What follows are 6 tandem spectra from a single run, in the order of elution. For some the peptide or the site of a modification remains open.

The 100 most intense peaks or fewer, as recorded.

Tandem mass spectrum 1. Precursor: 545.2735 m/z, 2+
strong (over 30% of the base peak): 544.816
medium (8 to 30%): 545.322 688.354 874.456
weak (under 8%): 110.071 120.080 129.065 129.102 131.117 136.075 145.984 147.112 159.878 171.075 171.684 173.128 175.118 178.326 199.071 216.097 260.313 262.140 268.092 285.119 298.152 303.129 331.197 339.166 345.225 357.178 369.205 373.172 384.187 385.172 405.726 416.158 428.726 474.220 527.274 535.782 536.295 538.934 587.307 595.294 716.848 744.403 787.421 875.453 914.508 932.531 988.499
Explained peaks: y1-H2O 129.102, y1 147.112, b2-NH3 199.071, b2 216.097, b3-H2O 285.119, b3 303.129, y3 373.172, b4-H2O 384.187, b4-NH3 385.172, y8-H2O++ 428.726, y4 474.220, y5 587.307, y6 688.354, y7 787.421, y8 874.456, y8 isotope 875.453, y9 988.499
Best match: TNSVTITN[Ammonia-loss]EK 75%

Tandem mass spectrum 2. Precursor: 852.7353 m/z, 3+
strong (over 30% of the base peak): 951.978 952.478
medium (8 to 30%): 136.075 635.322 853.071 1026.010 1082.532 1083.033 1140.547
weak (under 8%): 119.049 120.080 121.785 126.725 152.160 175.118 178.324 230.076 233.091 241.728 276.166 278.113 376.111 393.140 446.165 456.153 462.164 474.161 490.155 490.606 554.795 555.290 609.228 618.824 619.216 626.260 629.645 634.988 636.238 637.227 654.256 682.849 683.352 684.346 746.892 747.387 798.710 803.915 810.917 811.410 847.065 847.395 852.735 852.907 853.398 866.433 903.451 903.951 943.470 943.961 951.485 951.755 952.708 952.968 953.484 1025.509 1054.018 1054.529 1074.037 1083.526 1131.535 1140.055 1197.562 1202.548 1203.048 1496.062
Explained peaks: immonium F 120.080, immonium Y 136.075, y1 175.118, internal-NN[Deamidated] 230.076, y2 276.166, b2 278.113, b3-NH3 376.111, b3 393.140, b5-NH3 490.155, y9++ 554.795, y10++ 618.824, a6 626.260, b6-H2O 636.238, b6-NH3 637.227, b6 654.256, y11++ 682.849, y11++ isotope 683.352, y12++ 746.892, y12++ isotope 747.387, y13++ 810.917, precursor-NH3+++ 847.065, precursor-NH3+++ isotope 847.395, precursor+++ 852.735, y14-NH3++ 866.433, y15++ 903.451, y15++ isotope 903.951, y16-NH3++ 943.470, y16++ 951.978, y8 952.478, y8 isotope 953.484, y17++ 1025.509, y17++ isotope 1026.010, y18++ 1054.018, y18++ isotope 1054.529, y19-NH3++ 1074.037, y19++ 1082.532, y19++ isotope 1083.033, y19++ 2nd isotope 1083.526, y20-NH3++ 1131.535, y20++ 1140.055
Best match: YNN[Deamidated]GGFPGQQQQQRPPQQPETR 99%
Calculated monoisotopic mass: 2555.1902 Da | Matched intensity: 72% | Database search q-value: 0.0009

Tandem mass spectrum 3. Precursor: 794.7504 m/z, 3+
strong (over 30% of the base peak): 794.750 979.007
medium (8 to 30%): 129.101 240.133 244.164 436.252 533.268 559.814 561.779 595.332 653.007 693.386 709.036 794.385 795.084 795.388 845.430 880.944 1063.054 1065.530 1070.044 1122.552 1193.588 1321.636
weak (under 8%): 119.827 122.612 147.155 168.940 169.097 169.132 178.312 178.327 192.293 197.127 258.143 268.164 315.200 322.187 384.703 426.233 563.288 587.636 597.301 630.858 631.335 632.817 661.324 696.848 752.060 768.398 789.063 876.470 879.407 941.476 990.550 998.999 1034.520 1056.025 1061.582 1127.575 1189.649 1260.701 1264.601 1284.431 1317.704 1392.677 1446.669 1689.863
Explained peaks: y1-H2O 129.101, b3-H2O++ 169.097, internal-PV-CO 169.132, internal-PV 197.127, b2-H2O 240.133, y2 244.164, b2 258.143, internal-APV 268.164, y3 315.200, y8++ 384.703, b4 426.233, internal-PAPVA 436.252, y11++ 533.268, b12++ 559.814, y12++ 561.779, b13++ 595.332, y13++ 597.301, b14++ 630.858, y7 631.335, y14++ 632.817, y15++ 661.324, b7 693.386, y16++ 696.848, y24+++ 709.036, y8 768.398, precursor-NH3+++ 789.063, precursor+++ 794.750, precursor+++ isotope 795.084, y19++ 845.430, b19++ 876.470, y20++ 880.944, y22++ 979.007, b10 990.550, b22++ 998.999, b23++ 1034.520, b11 1061.582, y24++ 1063.054, y11 1065.530, b24++ 1070.044, y12 1122.552, y25++ 1127.575, b13 1189.649, y13 1193.588, b14 1260.701, y14 1264.601, b15 1317.704, y15 1321.636, y16 1392.677, y19 1689.863
Best match: KEPAPVAPTVAGAAGPEAHSSAAAPK 99%
Calculated monoisotopic mass: 2381.2339 Da | Matched intensity: 83% | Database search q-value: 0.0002

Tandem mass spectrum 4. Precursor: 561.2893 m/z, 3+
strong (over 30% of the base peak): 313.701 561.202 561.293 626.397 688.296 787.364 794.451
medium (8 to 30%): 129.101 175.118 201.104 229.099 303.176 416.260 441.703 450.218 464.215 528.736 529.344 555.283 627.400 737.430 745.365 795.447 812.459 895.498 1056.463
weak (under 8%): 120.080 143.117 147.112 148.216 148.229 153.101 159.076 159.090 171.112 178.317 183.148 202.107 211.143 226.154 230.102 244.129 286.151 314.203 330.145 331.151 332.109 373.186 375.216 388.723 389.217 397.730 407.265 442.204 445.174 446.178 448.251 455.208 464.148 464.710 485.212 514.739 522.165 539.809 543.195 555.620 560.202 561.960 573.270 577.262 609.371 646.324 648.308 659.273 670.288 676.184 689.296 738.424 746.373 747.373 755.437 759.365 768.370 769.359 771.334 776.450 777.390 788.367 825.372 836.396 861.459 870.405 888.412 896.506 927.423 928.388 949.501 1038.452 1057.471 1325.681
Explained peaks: internal-TG 159.076, y1 175.118, internal-PL-CO 183.148, internal-PM-CO 201.104, internal-PL 211.143, b2 226.154, internal-PM 229.099, y2-NH3 286.151, y2 303.176, y5++ 313.701, y5++ isotope 314.203, internal-PMT 330.145, internal-TDD 332.109, y7-H2O++ 388.723, y7-NH3++ 389.217, y7++ 397.730, y3 416.260, internal-PMTD 445.174, y8++ 448.251, b9-H2O++ 464.215, b9-NH3++ 464.710, b10++ 528.736, y4 529.344, precursor-H2O+++ 555.283, precursor-H2O+++ isotope 555.620, internal-PMTDD 560.202, precursor+++ 561.293, b5 573.270, b11++ 577.262, y5-NH3 609.371, y5 626.397, y5 isotope 627.400, internal-PMTDDV 659.273, b6-H2O 670.288, b6 688.296, b6 isotope 689.296, y6 737.430, b14-H2O++ 745.365, a7 759.365, y14-H2O++ 768.370, b7-H2O 769.359, y14++ 777.390, b7 787.364, b7 isotope 788.367, y7 794.451, b8-H2O 870.405, b8 888.412, y8 895.498, y8 isotope 896.506, b9-H2O 927.423, b10-H2O 1038.452, b10 1056.463, b10 isotope 1057.471
Best match: KPMTDDVTGE[Dehydrated]PLIQR 65% or KPMTDDVT[Dehydrated]GEPLIQR 10%

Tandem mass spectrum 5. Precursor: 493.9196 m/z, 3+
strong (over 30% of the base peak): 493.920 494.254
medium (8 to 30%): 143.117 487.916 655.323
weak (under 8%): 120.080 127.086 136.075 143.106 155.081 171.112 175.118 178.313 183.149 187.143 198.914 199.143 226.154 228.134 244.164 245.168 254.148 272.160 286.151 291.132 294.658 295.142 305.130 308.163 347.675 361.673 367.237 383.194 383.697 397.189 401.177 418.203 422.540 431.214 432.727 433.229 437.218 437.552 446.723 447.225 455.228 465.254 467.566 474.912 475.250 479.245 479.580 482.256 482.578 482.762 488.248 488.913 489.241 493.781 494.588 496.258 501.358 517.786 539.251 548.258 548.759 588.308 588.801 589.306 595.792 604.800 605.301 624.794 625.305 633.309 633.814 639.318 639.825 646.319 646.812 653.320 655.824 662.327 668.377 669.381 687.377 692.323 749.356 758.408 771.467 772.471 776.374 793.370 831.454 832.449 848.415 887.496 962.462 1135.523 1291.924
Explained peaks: a2 143.117, b2 171.112, y1 175.118, internal-VV 199.143, a3 244.164, b3-H2O 254.148, b3 272.160, y2-H2O 286.151, y5++ 294.658, b4-H2O 367.237, y3-NH3 401.177, y3 418.203, y12+++ 437.218, y12+++ isotope 437.552, y13+++ 474.912, y13+++ isotope 475.250, precursor-H2O+++ 487.916, precursor-H2O+++ isotope 488.248, y4 489.241, precursor+++ 493.920, precursor+++ isotope 494.254, precursor+++ 2nd isotope 494.588, y10-H2O++ 539.251, y10++ 548.258, y10++ isotope 548.759, y5 588.308, y5 isotope 589.306, y11-H2O++ 595.792, y11++ 604.800, y11++ isotope 605.301, y12-H2O++ 646.319, y12-NH3++ 646.812, y12++ 655.323, y12++ isotope 655.824, y6 687.377, y7 758.408, b8 793.370
Best match: GLTLGELAVVANER plus a calcium ion in place of two protons (+37.947 Da), site not determined 90%

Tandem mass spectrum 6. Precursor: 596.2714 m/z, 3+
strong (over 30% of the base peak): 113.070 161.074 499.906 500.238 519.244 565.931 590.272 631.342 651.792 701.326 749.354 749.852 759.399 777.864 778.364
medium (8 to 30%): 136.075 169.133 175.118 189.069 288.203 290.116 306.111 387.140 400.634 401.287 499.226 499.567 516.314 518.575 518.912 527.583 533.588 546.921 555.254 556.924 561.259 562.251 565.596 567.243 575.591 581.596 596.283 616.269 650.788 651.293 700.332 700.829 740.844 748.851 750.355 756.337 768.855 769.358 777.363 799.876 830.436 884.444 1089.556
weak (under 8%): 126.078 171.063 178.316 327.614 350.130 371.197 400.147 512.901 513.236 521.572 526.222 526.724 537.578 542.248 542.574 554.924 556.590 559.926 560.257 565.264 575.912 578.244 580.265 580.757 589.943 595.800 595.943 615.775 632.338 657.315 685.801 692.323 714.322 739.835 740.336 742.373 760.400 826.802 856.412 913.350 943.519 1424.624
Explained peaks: none made
Best match: unassigned

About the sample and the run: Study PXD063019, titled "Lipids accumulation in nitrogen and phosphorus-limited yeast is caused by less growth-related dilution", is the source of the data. Organisms in this study: Yarrowia lipolytica and Rhodotorula toruloides. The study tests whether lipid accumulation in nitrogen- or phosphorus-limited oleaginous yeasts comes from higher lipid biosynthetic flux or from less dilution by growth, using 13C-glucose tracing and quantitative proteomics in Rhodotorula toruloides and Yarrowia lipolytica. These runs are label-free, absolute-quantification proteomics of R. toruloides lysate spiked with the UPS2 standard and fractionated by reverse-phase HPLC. The digest was prepared with trypsin. Fragment ions were generated by HCD.